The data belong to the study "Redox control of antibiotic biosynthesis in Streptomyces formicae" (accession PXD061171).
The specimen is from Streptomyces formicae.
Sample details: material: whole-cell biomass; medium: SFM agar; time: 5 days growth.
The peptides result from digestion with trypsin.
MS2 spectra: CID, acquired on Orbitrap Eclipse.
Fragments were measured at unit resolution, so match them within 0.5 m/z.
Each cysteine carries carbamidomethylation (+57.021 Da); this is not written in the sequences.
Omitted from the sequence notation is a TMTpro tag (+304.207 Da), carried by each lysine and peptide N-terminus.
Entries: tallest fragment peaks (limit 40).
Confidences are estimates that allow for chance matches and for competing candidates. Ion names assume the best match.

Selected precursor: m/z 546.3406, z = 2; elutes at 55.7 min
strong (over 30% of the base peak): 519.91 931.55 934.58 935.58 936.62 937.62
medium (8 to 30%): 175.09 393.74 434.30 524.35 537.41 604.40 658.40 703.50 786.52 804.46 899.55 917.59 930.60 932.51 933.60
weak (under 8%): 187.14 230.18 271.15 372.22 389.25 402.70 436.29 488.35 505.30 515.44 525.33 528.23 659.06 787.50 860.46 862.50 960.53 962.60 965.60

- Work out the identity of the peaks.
  y1+ at 175.09; y3+ at 389.25; y4+ at 488.35; y6+ at 658.40; b1+ at 434.30; b2+ at 505.30; b3+ at 604.40; b4+ at 703.50; b5+ at 804.46; b6+ at 917.59; y2-NH3+ at 271.15; y3-NH3+ at 372.22; b5-H2O+ at 786.52; b6-H2O+ at 899.55; p-H2O++ at 537.41

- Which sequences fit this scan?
  1. EAVVTIR, probability 99%

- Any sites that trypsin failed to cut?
  No site was missed.